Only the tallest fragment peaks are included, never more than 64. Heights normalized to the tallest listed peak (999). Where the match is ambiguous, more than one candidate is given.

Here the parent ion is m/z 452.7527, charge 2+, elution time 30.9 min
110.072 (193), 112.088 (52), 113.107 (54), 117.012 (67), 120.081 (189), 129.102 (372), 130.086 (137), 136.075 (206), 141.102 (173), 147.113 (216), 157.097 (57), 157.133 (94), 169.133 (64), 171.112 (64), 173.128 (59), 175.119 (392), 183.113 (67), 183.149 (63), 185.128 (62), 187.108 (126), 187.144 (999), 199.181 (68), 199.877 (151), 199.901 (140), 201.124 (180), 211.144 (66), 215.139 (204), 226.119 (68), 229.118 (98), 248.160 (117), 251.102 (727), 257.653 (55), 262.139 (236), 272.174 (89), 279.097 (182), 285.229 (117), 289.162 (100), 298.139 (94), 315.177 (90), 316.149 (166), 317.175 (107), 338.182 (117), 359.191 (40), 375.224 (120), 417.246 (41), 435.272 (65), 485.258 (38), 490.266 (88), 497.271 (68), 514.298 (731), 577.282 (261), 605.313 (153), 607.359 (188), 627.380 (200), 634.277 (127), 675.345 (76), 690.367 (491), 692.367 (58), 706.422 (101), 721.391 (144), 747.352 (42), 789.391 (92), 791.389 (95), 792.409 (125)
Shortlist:
1. TLLSDIDK (98%)
Mods: none
Elemental formula: C39H69N9O15
Precursor error: -0.5 ppm
From protein: Stress-induced-phosphoprotein 1 (102656934, A0A7M7GZZ4)
Protein positions: 336-343
Observed mass: 903.491 Da
Explained peaks: y1 (147.113), y2 (262.139), y3 (375.224), y5 (577.282), y6 (690.367), b2 (215.139), y1-H2O (129.102), y1-NH3 (130.086), a2 (187.144), internal LSD-H2O (298.139), internal LSD (316.149)

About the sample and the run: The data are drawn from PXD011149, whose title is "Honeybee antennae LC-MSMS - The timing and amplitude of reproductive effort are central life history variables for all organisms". The biological source of the sample is Apis mellifera. Digestion: trypsin. Instrument of acquisition: Q Exactive.